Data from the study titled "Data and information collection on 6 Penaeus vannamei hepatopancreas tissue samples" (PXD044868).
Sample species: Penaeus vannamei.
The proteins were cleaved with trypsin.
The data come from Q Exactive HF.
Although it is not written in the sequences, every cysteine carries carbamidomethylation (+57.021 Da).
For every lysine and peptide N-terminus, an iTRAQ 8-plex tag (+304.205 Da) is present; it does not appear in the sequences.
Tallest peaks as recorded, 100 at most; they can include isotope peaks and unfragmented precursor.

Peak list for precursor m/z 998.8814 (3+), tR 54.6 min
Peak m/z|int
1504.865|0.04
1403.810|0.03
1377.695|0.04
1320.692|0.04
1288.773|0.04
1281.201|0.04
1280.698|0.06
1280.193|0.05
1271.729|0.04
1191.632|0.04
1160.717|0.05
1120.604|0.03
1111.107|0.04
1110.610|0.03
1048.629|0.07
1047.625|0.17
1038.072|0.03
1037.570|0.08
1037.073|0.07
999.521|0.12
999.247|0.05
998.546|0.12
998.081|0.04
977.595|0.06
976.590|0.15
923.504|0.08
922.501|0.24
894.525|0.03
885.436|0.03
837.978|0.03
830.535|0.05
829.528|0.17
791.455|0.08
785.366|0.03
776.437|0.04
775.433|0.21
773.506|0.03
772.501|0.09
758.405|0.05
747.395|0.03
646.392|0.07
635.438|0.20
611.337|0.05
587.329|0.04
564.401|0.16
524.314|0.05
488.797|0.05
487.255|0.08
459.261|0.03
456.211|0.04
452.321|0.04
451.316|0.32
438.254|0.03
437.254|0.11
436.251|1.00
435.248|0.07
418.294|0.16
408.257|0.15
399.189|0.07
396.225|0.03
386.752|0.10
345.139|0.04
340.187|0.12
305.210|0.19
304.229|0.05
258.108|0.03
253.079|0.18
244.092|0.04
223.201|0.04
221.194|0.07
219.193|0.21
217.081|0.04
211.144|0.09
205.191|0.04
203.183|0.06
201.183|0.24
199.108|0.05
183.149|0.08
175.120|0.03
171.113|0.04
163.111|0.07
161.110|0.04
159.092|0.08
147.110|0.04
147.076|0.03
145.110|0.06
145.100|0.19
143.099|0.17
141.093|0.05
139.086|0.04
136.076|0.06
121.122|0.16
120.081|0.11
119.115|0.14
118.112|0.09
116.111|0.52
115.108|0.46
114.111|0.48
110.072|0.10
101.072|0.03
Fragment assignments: 451.316 y1 +K; 564.401 y2 +L; 635.438 y3 +A; 772.501 y4 +H; 386.752 y4^2; 829.528 y5 +G; 976.590 y6 +F; 488.797 y6^2; 1047.625 y7 +A; 524.314 y7^2; 1160.717 y8 +L; 1288.773 y9 +Q; 1403.810 y10 +D; 1504.865 y11 +T; 837.978 y13^2 +GL; 1037.073 y17^2; 1110.610 y18^2 +F; 1280.193 y21^2 +PLE; 436.251 b1 +M; 646.392 b3 +PL; 775.433 b4 +E; 922.501 b5 +F; 1120.604 b7 +PT; 1191.632 b8 +A; 1320.692 b9 +E; 1377.695 b10 +G; 1271.729 y9-17; 408.257 a1; 171.113 internal GL; 183.149 internal PL-28; 199.108 internal PT; 211.144 internal PL; 217.081 internal TD; 244.092 internal DQ; 258.108 internal AEG; 340.187 internal PLE; 345.139 internal TDQ; 399.189 internal PTAE; 456.211 internal PTAEG; 487.255 internal PLEF; 101.072 immonium Q; 110.072 immonium H; 305.210 cleaved tag; 114.111 reporter ion; 115.108 reporter ion; 116.111 reporter ion; 118.112 reporter ion; 119.115 reporter ion; 121.122 reporter ion; 437.254 b1 13C; 438.254 b1 13C2; 452.321 y1 13C; 773.506 y4 13C; 776.437 b4 13C; 830.535 y5 13C; 923.504 b5 13C; 977.595 y6 13C; 1037.570 y17^2 13C; 1038.072 y17^2 13C2; 1048.629 y7 13C; 1111.107 y18^2 13C; 1280.698 y21^2 13C; 1281.201 y21^2 13C2
Suggested sequence: MPLEFPTAEGLTDQLAFGHALK
Confidence: 0.99
Lower-ranked matches: -
Monoisotopic mass: 2993.6146 Da | Mass error: +2.6 ppm | Bonds covered: 19 of 21 | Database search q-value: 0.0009 | Species: Penaeus vannamei